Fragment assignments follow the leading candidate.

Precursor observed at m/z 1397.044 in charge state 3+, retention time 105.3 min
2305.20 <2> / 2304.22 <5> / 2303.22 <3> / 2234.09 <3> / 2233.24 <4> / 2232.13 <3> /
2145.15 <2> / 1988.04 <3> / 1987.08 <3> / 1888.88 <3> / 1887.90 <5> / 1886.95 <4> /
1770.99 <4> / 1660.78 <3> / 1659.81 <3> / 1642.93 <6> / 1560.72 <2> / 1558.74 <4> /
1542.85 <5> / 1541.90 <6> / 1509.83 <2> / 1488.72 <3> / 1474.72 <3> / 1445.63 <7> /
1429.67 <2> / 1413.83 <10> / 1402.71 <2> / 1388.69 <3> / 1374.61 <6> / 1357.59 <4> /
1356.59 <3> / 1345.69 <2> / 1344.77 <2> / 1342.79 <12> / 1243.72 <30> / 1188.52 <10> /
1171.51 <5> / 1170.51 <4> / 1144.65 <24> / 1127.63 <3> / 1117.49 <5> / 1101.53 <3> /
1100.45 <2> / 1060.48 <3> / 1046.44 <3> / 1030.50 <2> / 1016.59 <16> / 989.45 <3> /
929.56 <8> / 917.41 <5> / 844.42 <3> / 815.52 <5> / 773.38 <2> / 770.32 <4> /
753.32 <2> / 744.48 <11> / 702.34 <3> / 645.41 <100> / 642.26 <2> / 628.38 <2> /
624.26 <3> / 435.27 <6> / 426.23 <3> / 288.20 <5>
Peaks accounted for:
- y5, 645.41
- y11, 1243.72
- y10, 1144.65
- y9, 1016.59
- y12, 1342.79
- y6, 744.48
- y13, 1413.83
- b11, 1188.52
- y8, 929.56
- b13, 1445.63
- y14, 1541.90
- y3, 435.27
- b12, 1374.61
- y15, 1642.93
- y2, 288.20
- b11-NH3, 1171.51
- y22 isotope, 2304.22
- y7, 815.52
- b10, 1117.49
- b8, 917.41
- b11-H2O, 1170.51
- b14, 1558.74
- y16, 1770.99
- b7, 770.32
- b12-NH3, 1357.59
- y21, 2232.13
- b6-H2O, 624.26
- y18, 1987.08
- y22, 2303.22
- y10-NH3, 1127.63
- b9, 1046.44
- b12-H2O, 1356.59
- PSLQFE internal, 702.34
- b6, 642.26
- b10-NH3, 1100.45
- y20, 2145.15
- y5-NH3, 628.38
- b7-NH3, 753.32
Interpretation: DDNPSLQFEAAWALTNIASGTSEQTQAVVQSNAVPLFLR
Posterior probability: 0.99
PTMs: none
Molecular formula: C184H286N50O62
Calculated monoisotopic mass: 4188.0764 Da
Explained intensity: 81%
Taxon: Homo sapiens

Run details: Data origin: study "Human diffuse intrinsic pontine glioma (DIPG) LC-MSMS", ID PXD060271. Organism: Homo sapiens. The sample: material: cells; extract: anti-Flag immunoprecipitation. Proteins were subjected to digestion with trypsin. Recorded with HCD fragmentation (instrument: Q Exactive HF).